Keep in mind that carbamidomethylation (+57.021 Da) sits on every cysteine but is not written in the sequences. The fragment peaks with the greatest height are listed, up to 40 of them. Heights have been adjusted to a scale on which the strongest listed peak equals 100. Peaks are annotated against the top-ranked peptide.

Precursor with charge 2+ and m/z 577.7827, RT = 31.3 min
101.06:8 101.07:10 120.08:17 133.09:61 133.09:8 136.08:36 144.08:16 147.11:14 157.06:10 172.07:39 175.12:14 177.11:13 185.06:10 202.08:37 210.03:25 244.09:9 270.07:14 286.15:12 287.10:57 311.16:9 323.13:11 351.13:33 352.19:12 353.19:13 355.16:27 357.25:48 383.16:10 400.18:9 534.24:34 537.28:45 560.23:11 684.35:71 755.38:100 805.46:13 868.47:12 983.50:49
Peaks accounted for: 175.12 -> y1, 537.28 -> y4, 684.35 -> y5, 755.38 -> y6, 868.47 -> y7, 983.50 -> y8, 172.07 -> b1, 287.10 -> b2, 400.18 -> b3, 286.15 -> y2-NH3, 270.07 -> b2-NH3, 383.16 -> b3-NH3, 144.08 -> a1, 101.07 -> imm(Q), 120.08 -> imm(F), 136.08 -> imm(Y)
Likeliest peptide: (carb)-QDIAFAYQR
Estimated confidence: 0.80
Observed mass: 1153.551 Da

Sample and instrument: Sample species: Mus musculus. Experimental condition: strain: NIH3T3; material: cell lysate; extract: biotinylated 20(S)-hydroxycholesterol probe pulldown. Digestion: trypsin. Fragmentation type: HCD.